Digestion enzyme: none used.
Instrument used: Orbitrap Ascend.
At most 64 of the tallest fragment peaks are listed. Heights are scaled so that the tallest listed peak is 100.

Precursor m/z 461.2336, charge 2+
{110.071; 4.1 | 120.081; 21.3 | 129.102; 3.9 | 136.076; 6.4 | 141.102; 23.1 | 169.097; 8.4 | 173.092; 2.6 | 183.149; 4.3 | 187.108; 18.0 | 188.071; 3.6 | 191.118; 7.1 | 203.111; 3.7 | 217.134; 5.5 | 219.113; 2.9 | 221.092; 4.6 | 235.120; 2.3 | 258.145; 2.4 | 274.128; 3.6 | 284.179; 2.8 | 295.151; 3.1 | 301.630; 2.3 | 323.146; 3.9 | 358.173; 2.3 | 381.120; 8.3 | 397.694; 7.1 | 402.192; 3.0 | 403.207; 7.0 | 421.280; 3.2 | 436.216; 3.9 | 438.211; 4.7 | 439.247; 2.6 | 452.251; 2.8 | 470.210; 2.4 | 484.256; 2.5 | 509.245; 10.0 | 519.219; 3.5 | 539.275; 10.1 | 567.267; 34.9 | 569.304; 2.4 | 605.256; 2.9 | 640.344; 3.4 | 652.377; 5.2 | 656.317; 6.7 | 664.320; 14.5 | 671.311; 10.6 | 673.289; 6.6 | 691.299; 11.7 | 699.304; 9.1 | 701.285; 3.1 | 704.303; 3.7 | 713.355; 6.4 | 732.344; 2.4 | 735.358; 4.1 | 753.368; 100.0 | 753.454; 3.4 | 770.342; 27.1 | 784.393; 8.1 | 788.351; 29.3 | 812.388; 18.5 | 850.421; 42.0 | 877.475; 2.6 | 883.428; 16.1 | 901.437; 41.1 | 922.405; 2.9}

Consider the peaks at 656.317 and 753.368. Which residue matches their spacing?
Gap: 97.051 | Match: proline (P) | Residue mass: 97.053

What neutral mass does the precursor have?
First m/z − 1.00728, then × 2: 920.453 Da.

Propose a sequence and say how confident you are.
{"APPFAGGHPA": "99%"}

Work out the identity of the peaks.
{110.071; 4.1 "imm. H" | 120.081; 21.3 "imm. F" | 129.102; 3.9 "?" | 136.076; 6.4 "?" | 141.102; 23.1 "a2" | 169.097; 8.4 "b2" | 173.092; 2.6 "?" | 183.149; 4.3 "?" | 187.108; 18.0 "y2" | 188.071; 3.6 "?" | 191.118; 7.1 "?" | 203.111; 3.7 "?" | 217.134; 5.5 "?" | 219.113; 2.9 "?" | 221.092; 4.6 "?" | 235.120; 2.3 "?" | 258.145; 2.4 "?" | 274.128; 3.6 "?" | 284.179; 2.8 "?" | 295.151; 3.1 "?" | 301.630; 2.3 "?" | 323.146; 3.9 "internal AGGH" | 358.173; 2.3 "?" | 381.120; 8.3 "?" | 397.694; 7.1 "?" | 402.192; 3.0 "?" | 403.207; 7.0 "?" | 421.280; 3.2 "?" | 436.216; 3.9 "?" | 438.211; 4.7 "y5" | 439.247; 2.6 "?" | 452.251; 2.8 "?" | 470.210; 2.4 "?" | 484.256; 2.5 "b5" | 509.245; 10.0 "y6" | 519.219; 3.5 "?" | 539.275; 10.1 "?" | 567.267; 34.9 "internal PFAGGH" | 569.304; 2.4 "?" | 605.256; 2.9 "?" | 640.344; 3.4 "?" | 652.377; 5.2 "?" | 656.317; 6.7 "y7" | 664.320; 14.5 "?" | 671.311; 10.6 "?" | 673.289; 6.6 "?" | 691.299; 11.7 "?" | 699.304; 9.1 "?" | 701.285; 3.1 "?" | 704.303; 3.7 "?" | 713.355; 6.4 "?" | 732.344; 2.4 "?" | 735.358; 4.1 "b8" | 753.368; 100.0 "y8" | 753.454; 3.4 "?" | 770.342; 27.1 "?" | 784.393; 8.1 "?" | 788.351; 29.3 "?" | 812.388; 18.5 "?" | 850.421; 42.0 "y9" | 877.475; 2.6 "?" | 883.428; 16.1 "?" | 901.437; 41.1 "?" | 922.405; 2.9 "?"}